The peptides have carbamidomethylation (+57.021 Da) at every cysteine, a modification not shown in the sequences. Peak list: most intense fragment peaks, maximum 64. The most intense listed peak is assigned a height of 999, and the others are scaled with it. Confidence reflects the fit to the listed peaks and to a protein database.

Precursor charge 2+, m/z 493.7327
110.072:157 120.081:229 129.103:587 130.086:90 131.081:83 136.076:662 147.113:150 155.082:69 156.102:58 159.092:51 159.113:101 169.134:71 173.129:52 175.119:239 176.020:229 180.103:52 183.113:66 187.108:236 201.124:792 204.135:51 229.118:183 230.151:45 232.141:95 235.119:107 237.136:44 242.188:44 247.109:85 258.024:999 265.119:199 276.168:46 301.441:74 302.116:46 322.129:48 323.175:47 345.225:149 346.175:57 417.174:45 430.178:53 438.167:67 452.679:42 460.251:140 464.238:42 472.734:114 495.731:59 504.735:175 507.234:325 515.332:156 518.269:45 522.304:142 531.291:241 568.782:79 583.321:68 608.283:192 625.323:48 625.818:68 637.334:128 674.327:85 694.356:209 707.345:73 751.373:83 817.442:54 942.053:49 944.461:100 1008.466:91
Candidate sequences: {"EYYADLGR": "firm"}
PTMs: none
Calculated mass: 985.4505 Da
Explained intensity: 22%
Bond coverage: 6 of 7
Protein match: F-box only protein 3 (fbxo3, F1R287)
Measured neutral mass: 985.451 Da
Residues whose order the peaks leave open: E1-Y2
What each peak is: immonium Y 136.076 | y_1 175.119 | y_2 232.141 | a_2 265.119 | y_3 345.225 | b_3-H2O 438.167 | y_4 460.251 | y_5 531.291 | y_6 694.356

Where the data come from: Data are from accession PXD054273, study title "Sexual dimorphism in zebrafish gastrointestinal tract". The material is from Danio rerio. Sample details: material: gastrointestinal tract. Digestion was done with trypsin. The spectra come from Q Exactive HF, and fragmentation was by HCD.